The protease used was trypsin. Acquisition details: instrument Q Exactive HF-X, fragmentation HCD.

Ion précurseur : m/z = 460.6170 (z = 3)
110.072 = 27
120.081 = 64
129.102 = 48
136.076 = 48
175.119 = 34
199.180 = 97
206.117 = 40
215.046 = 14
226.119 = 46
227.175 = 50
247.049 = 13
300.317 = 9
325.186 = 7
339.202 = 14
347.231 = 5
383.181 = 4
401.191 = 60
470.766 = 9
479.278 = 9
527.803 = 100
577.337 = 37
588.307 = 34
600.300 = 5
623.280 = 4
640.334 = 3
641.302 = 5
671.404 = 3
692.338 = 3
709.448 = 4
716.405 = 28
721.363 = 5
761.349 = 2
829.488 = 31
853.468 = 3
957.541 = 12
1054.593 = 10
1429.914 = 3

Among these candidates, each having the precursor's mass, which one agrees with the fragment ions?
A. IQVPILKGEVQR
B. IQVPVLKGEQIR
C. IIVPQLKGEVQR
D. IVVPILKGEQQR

Candidate C, IIVPQLKGEVQR.

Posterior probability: 99%
Peak identities: 175.119 (y1), 199.180 (a2), 226.119 (internal PQ), 227.175 (b2), 325.186 (internal VPQ), 339.202 (internal PQL), 470.766 (y8-NH3²⁺), 479.278 (y8²⁺), 527.803 (y9²⁺), 577.337 (y10²⁺), 588.307 (y5), 716.405 (y6), 829.488 (y7), 957.541 (y8), 1054.593 (y9)